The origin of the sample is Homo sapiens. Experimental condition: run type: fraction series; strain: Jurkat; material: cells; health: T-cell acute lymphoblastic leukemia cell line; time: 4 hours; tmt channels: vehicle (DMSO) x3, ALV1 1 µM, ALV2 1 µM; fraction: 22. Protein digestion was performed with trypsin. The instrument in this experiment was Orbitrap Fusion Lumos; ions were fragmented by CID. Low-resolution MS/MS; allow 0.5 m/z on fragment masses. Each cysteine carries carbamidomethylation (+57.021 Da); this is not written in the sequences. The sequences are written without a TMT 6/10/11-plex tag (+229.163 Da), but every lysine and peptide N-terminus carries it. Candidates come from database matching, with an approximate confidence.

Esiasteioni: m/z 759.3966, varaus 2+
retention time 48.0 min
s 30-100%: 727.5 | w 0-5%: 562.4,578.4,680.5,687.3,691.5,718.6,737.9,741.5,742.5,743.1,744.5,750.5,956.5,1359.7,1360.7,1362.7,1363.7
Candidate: GSGFIM(ox)CSGK (0.90)
Mods: oxidation on M6; Chemical formula: C59[13C]8H110N14[15N]2O19S2; Backbone bonds with an ion: 1 of 9; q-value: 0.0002; Organism: Homo sapiens
Assignments: {"parent-H2O(2+)": 750.5, "b5": 691.5}